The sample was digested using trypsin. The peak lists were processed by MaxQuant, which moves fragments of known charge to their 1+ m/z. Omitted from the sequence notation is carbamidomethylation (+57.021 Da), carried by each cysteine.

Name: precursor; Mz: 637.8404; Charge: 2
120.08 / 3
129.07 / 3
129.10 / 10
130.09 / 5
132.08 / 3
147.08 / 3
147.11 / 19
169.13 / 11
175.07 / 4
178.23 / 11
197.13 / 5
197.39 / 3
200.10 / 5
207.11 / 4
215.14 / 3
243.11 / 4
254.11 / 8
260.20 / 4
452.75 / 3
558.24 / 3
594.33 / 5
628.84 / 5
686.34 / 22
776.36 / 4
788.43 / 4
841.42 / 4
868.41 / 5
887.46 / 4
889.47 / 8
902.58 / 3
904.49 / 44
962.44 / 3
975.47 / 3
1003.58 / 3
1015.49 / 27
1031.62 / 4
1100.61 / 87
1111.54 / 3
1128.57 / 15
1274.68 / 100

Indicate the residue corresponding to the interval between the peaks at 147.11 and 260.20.
A difference of 113.09 is observed; it matches leucine or isoleucine (L/I), residue mass 113.08.

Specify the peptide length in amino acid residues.
Length: 11 residues.

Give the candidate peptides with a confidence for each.
SSPVPRDEFLK
Estimated probability: 0.99

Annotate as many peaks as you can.
120.08 = immonium F, 129.10 = y1-H2O, 130.09 = y1-NH3, 147.08 = a2, 147.11 = y1, 169.13 = internal PV-CO, 175.07 = b2, 197.13 = internal PV, 254.11 = b3-H2O, 260.20 = y2, 452.75 = y7++, 594.33 = y10++, 628.84 = prec-H2O++, 868.41 = b8, 887.46 = y7-NH3, 904.49 = y7, 1015.49 = b9, 1100.61 = y9, 1111.54 = b10-NH3, 1128.57 = b10, 1274.68 = prec

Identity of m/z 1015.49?
m/z 1015.49 is identified as b9, representing the first 9 residues (SSPVPRDEF), charge 1+.

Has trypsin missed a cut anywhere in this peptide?
missed=1; after R6.

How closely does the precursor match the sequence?
Expected m/z 637.8406; deviation -0.3 ppm.